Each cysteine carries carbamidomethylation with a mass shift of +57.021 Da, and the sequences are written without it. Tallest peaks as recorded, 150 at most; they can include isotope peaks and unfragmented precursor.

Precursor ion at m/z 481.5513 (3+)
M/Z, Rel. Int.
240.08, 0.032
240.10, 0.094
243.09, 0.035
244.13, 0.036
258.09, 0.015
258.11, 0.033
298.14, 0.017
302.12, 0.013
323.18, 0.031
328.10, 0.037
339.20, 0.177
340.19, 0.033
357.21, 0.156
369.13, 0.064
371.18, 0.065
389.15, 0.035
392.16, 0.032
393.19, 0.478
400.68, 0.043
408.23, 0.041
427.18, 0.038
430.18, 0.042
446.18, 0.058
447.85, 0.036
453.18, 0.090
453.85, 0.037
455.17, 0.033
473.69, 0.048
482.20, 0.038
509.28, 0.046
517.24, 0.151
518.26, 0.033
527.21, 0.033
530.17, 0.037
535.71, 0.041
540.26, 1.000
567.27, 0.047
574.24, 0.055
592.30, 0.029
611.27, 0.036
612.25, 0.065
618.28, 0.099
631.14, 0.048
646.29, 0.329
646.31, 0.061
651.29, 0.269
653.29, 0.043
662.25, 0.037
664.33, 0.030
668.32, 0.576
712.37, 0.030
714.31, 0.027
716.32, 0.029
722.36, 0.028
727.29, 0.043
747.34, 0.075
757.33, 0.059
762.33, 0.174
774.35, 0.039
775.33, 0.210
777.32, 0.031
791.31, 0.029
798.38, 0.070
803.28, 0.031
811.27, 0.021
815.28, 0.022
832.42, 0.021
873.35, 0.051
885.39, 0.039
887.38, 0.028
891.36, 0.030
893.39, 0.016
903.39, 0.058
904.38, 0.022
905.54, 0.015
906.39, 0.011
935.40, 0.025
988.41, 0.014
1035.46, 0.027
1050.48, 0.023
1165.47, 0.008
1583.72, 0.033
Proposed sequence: KDLCEEQFMSR
Estimated probability: 99%
Elemental formula: C59H95N17O21S2
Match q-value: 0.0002
Taxon: Homo sapiens
Residues whose order the peaks leave open: K1-D2, M9-R11
Peak labels:
540.26 y4
668.32 y5
393.19 y3
646.29 b5
651.29 y5-NH3
775.33 b6
339.20 b3-H2O
357.21 b3
517.24 b4
747.34 a6
757.33 b6-H2O
903.39 b7
244.13 b2
389.15 int. DLC
340.19 b3-NH3
258.11 int. EQ

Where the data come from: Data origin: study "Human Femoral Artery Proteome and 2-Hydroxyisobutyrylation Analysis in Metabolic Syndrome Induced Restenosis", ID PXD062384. The sample was obtained from Homo sapiens. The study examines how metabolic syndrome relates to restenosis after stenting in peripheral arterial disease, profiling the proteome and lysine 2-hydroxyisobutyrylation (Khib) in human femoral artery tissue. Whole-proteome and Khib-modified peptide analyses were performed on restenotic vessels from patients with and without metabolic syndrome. Digestion protease: trypsin. Recorded on timsTOF Pro. Charge deconvolution was applied to those fragments whose charge was readable.